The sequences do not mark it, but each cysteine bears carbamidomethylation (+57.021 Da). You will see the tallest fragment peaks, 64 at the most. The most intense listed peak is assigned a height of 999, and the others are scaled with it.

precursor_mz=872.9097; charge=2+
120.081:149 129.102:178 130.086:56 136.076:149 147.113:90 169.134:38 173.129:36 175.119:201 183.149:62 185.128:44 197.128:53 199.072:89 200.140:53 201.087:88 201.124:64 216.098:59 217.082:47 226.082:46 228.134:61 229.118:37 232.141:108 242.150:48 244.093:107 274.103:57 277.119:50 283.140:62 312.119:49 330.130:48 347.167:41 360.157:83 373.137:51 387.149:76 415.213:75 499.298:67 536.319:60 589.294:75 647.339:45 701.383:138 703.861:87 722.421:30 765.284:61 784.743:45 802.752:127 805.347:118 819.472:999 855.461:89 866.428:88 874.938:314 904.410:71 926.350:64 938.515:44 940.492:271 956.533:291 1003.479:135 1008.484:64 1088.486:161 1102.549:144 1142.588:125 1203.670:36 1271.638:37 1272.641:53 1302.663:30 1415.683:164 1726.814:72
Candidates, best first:
1. (+42.01)-ASEGSEGEHPSVTLFR | 99%
Modified residues: acetylation on the N-terminus
Formula: C74H113N21O28
Error: -0.9 ppm
Share of listed intensity explained: 39%
Bond coverage: 10 of 15
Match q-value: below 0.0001
Residues the ladder does not order: A1-S2, G7-E8, S11-V12, T13-F15
Peak annotations: imm(F) (120.081), y1 (175.119), b2 (201.087), SEG internal (274.103), b3-H2O (312.119), b3 (330.130), b4 (387.149), y4 (536.319), y6 (722.421), y7 (819.472), b9 (926.350), y8-H2O (938.515), y8 (956.533), y10 (1142.588), y11 (1271.638), y11 M+1 (1272.641), y13 (1415.683)

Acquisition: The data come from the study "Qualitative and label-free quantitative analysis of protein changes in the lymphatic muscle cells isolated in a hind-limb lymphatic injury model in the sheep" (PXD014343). The sample was obtained from Ovis aries. In a sheep model of lymphatic injury, one of two parallel hind-limb lymphatic collecting vessels was ligated while the contralateral limb served as internal control. Lymphatic muscle cells were grown out from remodeled and control vessels, pooled by leg of origin across three sheep, and compared by label-free bottom-up proteomics to assess mitochondrial dysfunction and oxidative stress. Experimental condition: material: primary lymphatic muscle cells (cultured); medium: DMEM high glucose with 10% fetal bovine serum; pooling: cells pooled from three sheep by leg of origin. The digesting enzyme was trypsin. Recorded on Q Exactive.